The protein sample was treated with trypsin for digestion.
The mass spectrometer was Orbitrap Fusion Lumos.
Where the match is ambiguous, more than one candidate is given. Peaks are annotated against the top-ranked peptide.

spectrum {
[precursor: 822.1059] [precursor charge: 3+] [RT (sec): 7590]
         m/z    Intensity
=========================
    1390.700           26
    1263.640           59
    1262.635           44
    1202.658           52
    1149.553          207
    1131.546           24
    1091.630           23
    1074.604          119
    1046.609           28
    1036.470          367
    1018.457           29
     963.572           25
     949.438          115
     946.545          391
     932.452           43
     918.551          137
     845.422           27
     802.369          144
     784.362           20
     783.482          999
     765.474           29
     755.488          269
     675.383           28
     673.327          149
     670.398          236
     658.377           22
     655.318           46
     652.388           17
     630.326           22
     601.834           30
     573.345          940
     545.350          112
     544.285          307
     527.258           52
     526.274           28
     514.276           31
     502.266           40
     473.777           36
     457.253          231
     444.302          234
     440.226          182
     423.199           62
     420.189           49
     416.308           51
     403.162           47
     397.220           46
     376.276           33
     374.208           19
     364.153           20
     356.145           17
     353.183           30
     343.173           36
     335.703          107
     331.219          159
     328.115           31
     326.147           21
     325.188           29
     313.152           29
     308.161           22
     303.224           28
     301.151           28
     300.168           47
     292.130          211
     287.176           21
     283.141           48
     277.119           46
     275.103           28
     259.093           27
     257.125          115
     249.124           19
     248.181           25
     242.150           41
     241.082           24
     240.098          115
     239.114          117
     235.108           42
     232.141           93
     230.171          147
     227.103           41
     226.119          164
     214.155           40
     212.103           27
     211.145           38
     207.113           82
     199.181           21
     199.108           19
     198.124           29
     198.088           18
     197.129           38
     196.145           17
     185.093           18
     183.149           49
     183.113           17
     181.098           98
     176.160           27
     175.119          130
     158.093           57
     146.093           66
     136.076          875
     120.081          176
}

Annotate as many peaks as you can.
| m/z | ion |
|---|---|
| 175.119 | y1 |
| 232.141 | y2 |
| 457.253 | y4 |
| 544.285 | y5 |
| 673.327 | y6 |
| 802.369 | y7 |
| 949.438 | y8 |
| 1036.470 | y9 |
| 1149.553 | y10 |
| 1262.635 | y11 |
| 1390.700 | y12 |
| 331.219 | b1 |
| 444.302 | b2 |
| 573.345 | b3 |
| 670.398 | b4 |
| 783.482 | b5 |
| 946.545 | b6 |
| 1074.604 | b7 |
| 1202.658 | b8 |
| 158.093 | y1-NH3 |
| 343.173 | y3-NH3 |
| 440.226 | y4-NH3 |
| 526.274 | y5-H2O |
| 527.258 | y5-NH3 |
| 655.318 | y6-H2O |
| 784.362 | y7-H2O |
| 1018.457 | y9-H2O |
| 1131.546 | y10-H2O |
| 652.388 | b4-H2O |
| 765.474 | b5-H2O |
| 303.224 | a1 |
| 416.308 | a2 |
| 545.350 | a3 |
| 755.488 | a5 |
| 918.551 | a6 |
| 1046.609 | a7 |
| 183.149 | internal-PL-CO |
| 185.093 | internal-SP |
| 198.124 | internal-PQ-CO |
| 199.108 | internal-EP-CO |
| 207.113 | internal-SF-CO |
| 211.145 | internal-PL |
| 214.155 | internal-QL-CO |
| 226.119 | internal-PQ |
| 227.103 | internal-EP |
| 235.108 | internal-SF |
| 241.082 | internal-EE-H2O |
| 242.150 | internal-QL |
| 249.124 | internal-FE-CO |
| 257.125 | internal-QQ |
| 259.093 | internal-EE |
| 277.119 | internal-FE |
| 283.141 | internal-PQG |
| 292.130 | internal-YQ |
| 313.152 | internal-SPQ |
| 364.153 | internal-SFE |
| 374.208 | internal-PLY |
| 420.189 | internal-YQQ |
| 502.266 | internal-PLYQ |
| 630.326 | internal-PLYQQ |
| 120.081 | F immonium |
| 136.076 | Y immonium |
| 230.171 | intact tag |
| 1263.640 | y11 iso1 |

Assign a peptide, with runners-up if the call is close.
(+229.16)-TLEPLYQQLLSFEESPQGR
Confidence: 99%

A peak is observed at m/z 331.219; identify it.
What appears at m/z 331.219 is b1, namely the first residue (T), charge 1+.